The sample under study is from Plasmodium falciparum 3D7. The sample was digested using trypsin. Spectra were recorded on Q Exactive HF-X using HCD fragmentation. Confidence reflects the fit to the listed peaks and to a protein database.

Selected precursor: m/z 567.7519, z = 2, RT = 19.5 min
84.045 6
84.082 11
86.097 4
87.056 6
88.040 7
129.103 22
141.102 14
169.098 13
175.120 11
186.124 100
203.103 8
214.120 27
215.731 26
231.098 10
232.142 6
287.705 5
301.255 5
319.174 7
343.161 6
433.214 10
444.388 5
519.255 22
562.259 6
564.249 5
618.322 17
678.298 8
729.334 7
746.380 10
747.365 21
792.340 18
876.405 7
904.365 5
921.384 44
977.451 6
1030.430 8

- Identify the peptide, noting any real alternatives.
  NVENNMNSGR
Confidence: confident, 99%

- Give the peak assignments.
  84.045 E-18 immonium, 87.056 a1, 175.120 y1, 186.124 a2, 214.120 b2, 232.142 y2, 319.174 y3, 343.161 b3, 433.214 y4, 564.249 y5, 678.298 y6, 792.340 y7, 904.365 y8-17, 921.384 y8

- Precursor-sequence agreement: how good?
  The calculated m/z comes out at 567.7515, for an error of +0.8 ppm.

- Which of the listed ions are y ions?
  y1, y2, y3, y4, y5, y6, y7 and y8.